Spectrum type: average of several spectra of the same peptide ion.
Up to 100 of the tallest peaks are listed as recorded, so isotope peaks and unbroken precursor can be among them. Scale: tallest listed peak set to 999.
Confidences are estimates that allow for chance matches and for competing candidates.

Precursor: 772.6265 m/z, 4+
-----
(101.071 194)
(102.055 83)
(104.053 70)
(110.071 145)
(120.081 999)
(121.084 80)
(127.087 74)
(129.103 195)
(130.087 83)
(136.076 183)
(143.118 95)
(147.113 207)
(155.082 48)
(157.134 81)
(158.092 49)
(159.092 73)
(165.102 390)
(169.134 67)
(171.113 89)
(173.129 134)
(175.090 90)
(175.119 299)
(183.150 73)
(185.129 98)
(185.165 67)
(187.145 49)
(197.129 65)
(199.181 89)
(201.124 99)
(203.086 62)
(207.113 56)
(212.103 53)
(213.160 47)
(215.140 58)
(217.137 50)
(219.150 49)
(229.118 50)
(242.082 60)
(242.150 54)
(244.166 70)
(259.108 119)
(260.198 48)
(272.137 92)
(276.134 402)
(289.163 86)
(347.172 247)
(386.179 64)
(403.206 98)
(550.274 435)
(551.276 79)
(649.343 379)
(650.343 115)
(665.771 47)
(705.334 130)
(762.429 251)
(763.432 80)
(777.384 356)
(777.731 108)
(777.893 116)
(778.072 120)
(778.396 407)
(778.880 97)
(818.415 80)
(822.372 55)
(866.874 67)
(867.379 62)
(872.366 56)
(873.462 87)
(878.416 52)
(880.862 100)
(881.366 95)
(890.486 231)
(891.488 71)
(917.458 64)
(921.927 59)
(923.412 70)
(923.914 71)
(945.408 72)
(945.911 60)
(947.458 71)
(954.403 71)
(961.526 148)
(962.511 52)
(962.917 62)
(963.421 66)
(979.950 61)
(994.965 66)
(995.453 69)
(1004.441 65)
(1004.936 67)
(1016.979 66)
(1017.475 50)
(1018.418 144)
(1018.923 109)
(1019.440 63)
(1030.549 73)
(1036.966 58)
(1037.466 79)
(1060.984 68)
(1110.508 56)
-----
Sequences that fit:
1. FQAM(ox)IDSGNIPSQYTESQLAQLVFNNR: 90%
Modified residues: oxidation on M4
Explained intensity: 42%
Cleavages seen: 10 of 26
Protein's organism: Escherichia coli
Order not shown by the fragments: F1-Q2, M4-L19
Peak assignments: 175.119 (y1); 289.163 (y2); 403.206 (y3); 550.274 (y4); 649.343 (y5); 762.429 (y6); 890.486 (y7); 961.526 (y8); 276.134 (b2); 347.172 (b3); 158.092 (y1-NH3); 272.137 (y2-NH3); 386.179 (y3-NH3); 873.462 (y7-NH3); 259.108 (b2-NH3); 101.071 (imm(Q)); 102.055 (imm(E)); 104.053 (imm(M)); 120.081 (imm(F)); 136.076 (imm(Y)); 121.084 (imm(F) M+1); 551.276 (y4 M+1); 650.343 (y5 M+1); 763.432 (y6 M+1); 891.488 (y7 M+1)

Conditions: Sample: Escherichia coli. The method of fragmentation was HCD.